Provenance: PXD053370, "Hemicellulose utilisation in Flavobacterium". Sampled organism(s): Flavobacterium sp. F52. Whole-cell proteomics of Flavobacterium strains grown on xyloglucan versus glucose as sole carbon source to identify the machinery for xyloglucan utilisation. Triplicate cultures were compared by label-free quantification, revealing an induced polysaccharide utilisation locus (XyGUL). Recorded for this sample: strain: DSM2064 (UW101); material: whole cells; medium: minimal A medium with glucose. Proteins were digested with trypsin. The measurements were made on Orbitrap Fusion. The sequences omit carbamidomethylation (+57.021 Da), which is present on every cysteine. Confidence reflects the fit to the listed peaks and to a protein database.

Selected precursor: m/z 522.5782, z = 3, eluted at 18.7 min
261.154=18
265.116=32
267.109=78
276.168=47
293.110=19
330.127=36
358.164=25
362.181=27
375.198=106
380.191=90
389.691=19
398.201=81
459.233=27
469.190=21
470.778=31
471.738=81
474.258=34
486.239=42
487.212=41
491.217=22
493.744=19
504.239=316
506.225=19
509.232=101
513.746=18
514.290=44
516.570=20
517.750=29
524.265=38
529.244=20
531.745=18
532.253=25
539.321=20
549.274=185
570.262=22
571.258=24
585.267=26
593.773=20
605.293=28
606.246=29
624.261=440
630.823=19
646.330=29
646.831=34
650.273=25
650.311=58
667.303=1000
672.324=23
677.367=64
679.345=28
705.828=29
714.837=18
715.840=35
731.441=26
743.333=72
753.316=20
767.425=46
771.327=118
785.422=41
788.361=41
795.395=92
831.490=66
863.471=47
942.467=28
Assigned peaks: {"265.116": "internal YE-CO", "267.109": "b2", "276.168": "internal FK", "293.110": "internal YE", "330.127": "internal EAE", "362.181": "b3-H2O", "375.198": "y3", "380.191": "b3", "389.691": "y6-NH3++", "398.201": "y6++", "471.738": "y7++", "487.212": "y4-NH3", "491.217": "b4-H2O", "504.239": "y4", "509.232": "b4", "516.570": "prec-H2O+++", "529.244": "y8++", "531.745": "b8++", "585.267": "y9-NH3++", "593.773": "y9++", "606.246": "b5-H2O", "624.261": "b5", "650.273": "y5-NH3", "650.311": "y10++", "667.303": "y5", "705.828": "y11-H2O++", "714.837": "y11++", "743.333": "a6", "753.316": "b6-H2O", "771.327": "b6", "795.395": "y6", "942.467": "y7"}
Matches:
- HEIEDFKYEAER	0.99
Cleavages seen: 9 of 11; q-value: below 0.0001; Observed mass: 1564.713 Da; Order not shown by the fragments: A10-R12